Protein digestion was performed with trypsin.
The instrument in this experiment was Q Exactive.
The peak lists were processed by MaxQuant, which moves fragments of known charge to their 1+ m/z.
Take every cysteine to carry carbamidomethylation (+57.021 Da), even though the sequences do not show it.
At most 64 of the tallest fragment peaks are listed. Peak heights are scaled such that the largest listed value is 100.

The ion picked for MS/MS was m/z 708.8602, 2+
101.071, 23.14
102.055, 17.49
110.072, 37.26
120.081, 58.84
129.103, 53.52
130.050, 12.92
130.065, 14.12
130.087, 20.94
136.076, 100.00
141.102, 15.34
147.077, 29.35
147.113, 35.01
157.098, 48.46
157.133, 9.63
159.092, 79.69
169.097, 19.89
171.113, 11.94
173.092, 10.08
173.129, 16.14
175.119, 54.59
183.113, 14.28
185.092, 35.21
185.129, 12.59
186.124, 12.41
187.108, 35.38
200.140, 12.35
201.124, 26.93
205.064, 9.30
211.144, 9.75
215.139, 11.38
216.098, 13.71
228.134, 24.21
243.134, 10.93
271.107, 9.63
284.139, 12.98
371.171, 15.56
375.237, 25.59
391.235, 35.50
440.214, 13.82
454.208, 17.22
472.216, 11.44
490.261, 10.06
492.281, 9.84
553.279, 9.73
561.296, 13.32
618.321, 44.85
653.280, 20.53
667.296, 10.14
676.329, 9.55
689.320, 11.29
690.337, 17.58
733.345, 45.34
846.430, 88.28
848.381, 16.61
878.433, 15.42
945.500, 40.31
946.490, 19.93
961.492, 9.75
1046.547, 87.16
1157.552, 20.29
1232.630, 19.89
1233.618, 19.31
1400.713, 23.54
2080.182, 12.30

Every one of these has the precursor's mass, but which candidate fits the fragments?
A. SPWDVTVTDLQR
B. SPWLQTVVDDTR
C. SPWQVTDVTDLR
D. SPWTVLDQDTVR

D; SPWTVLDQDTVR. b and y ions that find a matching peak: 5 for A, 5 for B, 5 for C and 12 for D.

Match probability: 0.99
Peak assignments:
y1	175.119
y3	375.237
y4	490.261
y5	618.321
y6	733.345
y7	846.430
y8	945.500
y9	1046.547
y10	1232.630
b2	185.092
b3	371.171
b4	472.216
b4-H2O	454.208
b5-H2O	553.279
a2	157.098
imm Q	101.071
imm W	159.092